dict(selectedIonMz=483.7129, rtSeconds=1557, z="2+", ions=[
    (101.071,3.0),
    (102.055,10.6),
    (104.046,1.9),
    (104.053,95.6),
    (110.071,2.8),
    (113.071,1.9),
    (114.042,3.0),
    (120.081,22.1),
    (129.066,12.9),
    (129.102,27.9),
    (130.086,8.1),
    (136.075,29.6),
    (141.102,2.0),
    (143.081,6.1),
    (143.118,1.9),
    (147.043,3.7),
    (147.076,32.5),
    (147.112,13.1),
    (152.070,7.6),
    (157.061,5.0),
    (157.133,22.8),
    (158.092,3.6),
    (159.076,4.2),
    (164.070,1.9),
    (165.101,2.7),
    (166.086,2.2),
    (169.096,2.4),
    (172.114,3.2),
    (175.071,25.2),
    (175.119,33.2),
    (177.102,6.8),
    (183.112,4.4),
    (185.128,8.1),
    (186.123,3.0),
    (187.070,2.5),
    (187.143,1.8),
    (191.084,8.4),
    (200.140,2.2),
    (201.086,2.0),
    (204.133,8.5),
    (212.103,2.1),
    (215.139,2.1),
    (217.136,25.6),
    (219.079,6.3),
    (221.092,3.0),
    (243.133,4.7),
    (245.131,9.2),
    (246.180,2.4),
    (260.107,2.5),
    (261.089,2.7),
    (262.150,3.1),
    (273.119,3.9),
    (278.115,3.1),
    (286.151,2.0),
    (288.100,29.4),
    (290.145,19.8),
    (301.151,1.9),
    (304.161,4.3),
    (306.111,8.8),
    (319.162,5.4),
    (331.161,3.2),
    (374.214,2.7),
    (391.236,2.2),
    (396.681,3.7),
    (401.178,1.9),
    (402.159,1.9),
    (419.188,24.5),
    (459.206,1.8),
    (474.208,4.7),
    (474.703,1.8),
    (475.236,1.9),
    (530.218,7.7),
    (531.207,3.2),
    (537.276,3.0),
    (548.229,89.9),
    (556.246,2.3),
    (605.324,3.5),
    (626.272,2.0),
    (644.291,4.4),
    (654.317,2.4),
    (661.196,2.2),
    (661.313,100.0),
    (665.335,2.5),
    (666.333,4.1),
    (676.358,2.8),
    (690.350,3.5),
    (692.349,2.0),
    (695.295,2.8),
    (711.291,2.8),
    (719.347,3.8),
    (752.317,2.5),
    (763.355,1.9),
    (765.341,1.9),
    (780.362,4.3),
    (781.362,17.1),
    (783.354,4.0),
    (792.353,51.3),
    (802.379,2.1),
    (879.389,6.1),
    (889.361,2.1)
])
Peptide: SSMLEEDR (confidence 99%)
Chemical formula: C37H63N11O17S; Calculated monoisotopic mass: 965.4124 Da; Mass error: -1.2 ppm; Explained intensity: 53%; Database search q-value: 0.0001
Ions assigned:
E immonium: 102.055
M immonium: 104.053
a2: 147.076
b2-H2O: 157.061
y1-NH3: 158.092
b2: 175.071
y1: 175.119
internal SM-CO: 191.084
internal LE-CO: 215.139
internal ML-CO: 217.136
internal SM: 219.079
internal LE: 243.133
internal ML: 245.131
y2-NH3: 273.119
a3: 278.115
b3-H2O: 288.100
y2: 290.145
b3: 306.111
y5^2: 331.161
y6^2: 396.681
y3-H2O: 401.178
y3-NH3: 402.159
p-H2O^2: 474.703
y4-H2O: 530.218
y4-NH3: 531.207
y5-NH3: 644.291
y5: 661.313
y6: 792.353
y7: 879.389
Likely also present: AIDQYAQR, 2+, precursor 482.75. Ions: b2 185.128, y3 374.214, y4 537.276, y5 665.335, y6 780.362

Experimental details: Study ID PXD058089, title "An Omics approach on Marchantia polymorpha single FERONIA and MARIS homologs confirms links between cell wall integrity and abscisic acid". The biological material was derived from Marchantia polymorpha. Sample details: run type: fraction series; material: thallus with rhizoids; pooled conditions: Tak-1, Tak-2, Mpfer-1, Mpmri-1; extract: strong cation exchange fractionation; fraction: SCX fraction 5. The protein sample was treated with trypsin for digestion. Setup: Q Exactive Plus, HCD.